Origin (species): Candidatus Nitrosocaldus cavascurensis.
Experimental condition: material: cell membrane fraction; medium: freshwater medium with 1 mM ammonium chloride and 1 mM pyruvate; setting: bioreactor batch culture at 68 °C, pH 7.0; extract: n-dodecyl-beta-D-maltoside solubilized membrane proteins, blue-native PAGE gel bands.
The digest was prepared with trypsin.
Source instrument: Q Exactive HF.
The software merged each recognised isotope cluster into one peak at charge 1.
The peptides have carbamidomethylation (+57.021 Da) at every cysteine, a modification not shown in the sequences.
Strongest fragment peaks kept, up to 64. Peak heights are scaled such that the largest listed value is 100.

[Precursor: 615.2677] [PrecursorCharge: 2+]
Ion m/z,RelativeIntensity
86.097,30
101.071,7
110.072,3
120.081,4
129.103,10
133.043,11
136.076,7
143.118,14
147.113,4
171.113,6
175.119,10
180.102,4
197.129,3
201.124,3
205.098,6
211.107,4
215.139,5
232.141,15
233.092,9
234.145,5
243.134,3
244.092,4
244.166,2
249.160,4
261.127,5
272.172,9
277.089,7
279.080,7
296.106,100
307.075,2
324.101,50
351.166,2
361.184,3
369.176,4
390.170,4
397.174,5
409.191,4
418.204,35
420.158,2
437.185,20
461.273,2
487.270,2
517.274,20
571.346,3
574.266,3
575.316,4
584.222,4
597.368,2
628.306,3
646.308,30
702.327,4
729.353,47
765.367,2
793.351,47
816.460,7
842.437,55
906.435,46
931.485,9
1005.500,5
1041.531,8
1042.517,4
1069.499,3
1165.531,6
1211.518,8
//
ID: CYIM[Oxidation]EVGEGR, 99%
Modified residues: oxidation on M4; Theoretical neutral mass: 1228.5216 Da; Share of listed intensity explained: 71%; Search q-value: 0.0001; Precursor neutral mass: 1228.521 Da; Order not shown by the fragments: none
Fragment annotation:
  296.106 a2
  842.437 y8-64
  324.101 b2
  793.351 y7
  729.353 y7-64
  906.435 y8
  418.204 y4
  86.097 L/I immonium
  517.274 y5
  437.185 b3
  232.141 y2
  133.043 a1
  175.119 y1
  136.076 Y immonium
  277.089 internal M[Oxidation]E
  1005.500 y9-64
  261.127 internal IM[Oxidation]
  244.092 internal GEG
  409.191 a3
  390.170 internal IM[Oxidation]E
  584.222 b4
  628.306 y6-18
  361.184 y3
  1069.499 y9